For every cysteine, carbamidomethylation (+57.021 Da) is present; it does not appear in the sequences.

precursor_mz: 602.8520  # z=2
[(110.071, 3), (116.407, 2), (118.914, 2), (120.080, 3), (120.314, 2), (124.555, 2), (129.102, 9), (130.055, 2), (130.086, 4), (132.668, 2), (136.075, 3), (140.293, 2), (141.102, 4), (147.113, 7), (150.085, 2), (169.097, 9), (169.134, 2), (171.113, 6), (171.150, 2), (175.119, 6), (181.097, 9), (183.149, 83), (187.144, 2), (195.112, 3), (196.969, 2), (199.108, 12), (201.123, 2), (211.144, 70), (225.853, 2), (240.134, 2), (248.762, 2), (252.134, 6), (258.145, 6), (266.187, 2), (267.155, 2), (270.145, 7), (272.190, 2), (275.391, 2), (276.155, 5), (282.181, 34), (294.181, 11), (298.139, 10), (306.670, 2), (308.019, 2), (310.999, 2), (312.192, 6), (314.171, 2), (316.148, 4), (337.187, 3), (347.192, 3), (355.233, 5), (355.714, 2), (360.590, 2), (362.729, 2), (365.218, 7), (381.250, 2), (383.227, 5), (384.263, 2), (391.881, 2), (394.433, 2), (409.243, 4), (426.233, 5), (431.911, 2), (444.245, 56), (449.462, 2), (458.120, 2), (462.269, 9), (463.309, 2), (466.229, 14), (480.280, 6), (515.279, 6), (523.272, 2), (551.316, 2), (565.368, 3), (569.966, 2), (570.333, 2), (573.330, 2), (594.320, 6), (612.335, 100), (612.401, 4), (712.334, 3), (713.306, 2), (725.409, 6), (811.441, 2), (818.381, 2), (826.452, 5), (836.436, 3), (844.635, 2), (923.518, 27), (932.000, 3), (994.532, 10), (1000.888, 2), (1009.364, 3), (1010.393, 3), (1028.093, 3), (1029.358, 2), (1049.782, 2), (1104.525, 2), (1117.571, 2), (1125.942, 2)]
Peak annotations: y6 612.335, a2 183.149, b2 211.144, y4 444.245, b3 282.181, y9 923.518, PAPAE internal 466.229, PT internal 199.108, PTI-H2O internal 294.181, PAE internal 298.139, PT-H2O internal 181.097, AP internal 169.097, y1-H2O 129.102, APT internal 270.145, y1 147.113, b5 480.280, PTI internal 312.192, y5 515.279, y6-H2O 594.320, PT-CO internal 171.113, y2-H2O 258.145, APT-H2O internal 252.134, LAPT internal 383.227, y2 276.155, y4-H2O 426.233, y1-NH3 130.086, PTIP internal 409.243, AP-CO internal 141.102, PAPA internal 337.187, y3 347.192, y6 2+ 306.670, APA internal 240.134
Interpretation: PLAPTIPAPAEK, 99%
Theoretical neutral mass: 1203.6863 Da; Matched intensity: 76%; Backbone bonds with an ion: 9 of 11; Species: Homo sapiens; Stretches of unproven order: P1-L2, P4-T5

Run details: The sample comes from Homo sapiens. Recorded for this sample: clinical group: histologically normal; time: adult; material: CD8+ T cells; extract: basic reversed-phase peptide fractionation; method: basic reversed-phase fractionation, LTQ Orbitrap Elite; fraction: 04. MS2 fragmentation method: HCD.